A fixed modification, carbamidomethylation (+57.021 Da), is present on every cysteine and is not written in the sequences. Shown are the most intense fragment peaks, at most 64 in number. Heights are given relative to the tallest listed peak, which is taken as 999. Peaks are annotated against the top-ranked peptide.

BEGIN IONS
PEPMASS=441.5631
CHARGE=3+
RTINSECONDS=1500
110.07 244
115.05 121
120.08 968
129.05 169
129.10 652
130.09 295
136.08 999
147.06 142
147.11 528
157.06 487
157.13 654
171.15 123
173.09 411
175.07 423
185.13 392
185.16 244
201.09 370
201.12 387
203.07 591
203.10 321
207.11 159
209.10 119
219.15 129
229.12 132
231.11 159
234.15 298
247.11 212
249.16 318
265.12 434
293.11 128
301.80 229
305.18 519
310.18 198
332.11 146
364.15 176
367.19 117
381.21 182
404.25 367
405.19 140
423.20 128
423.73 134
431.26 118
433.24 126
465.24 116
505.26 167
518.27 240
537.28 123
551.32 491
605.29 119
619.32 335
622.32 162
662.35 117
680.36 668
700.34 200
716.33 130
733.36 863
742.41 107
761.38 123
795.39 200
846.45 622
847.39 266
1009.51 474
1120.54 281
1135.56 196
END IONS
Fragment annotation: [(110.07, "imm H"), (129.10, "y_1-H2O"), (130.09, "y_1-NH3"), (136.08, "imm Y"), (147.11, "y_1"), (157.13, "a_2"), (185.13, "b_2"), (310.18, "y_2"), (364.15, "int AEY"), (381.21, "y_3"), (423.73, "y_7++"), (505.26, "y_8++"), (518.27, "y_4"), (605.29, "y_10++"), (619.32, "y_5"), (716.33, "y_6-NH3"), (733.36, "y_6"), (846.45, "y_7"), (1009.51, "y_8"), (1120.54, "y_9-H2O")]
Potential peptides: {"IAEYLNTHAYK": "99%"}
Mods: none
Chemical formula: C61H91N15O18
Precursor mass error: +0.6 ppm
Intensity explained: 40%
Bond coverage: 10 of 10
From protein: Nif-specific regulatory protein (SMACR_02343, A0A8S8ZTC2)
Protein positions: 148-158
Observed mass: 1321.667 Da
Order taken from the database: none

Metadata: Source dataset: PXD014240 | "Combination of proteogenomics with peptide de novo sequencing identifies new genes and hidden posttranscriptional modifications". The sample was sourced from Sordaria macrospora. Sample details: strain: R19027 (wild type); genotype: wild type; genome: PRJNA391581; material: mycelium; time: 7 days; medium: BMM liquid medium; method: trypsin digestion, pH 8. The digest was prepared with trypsin.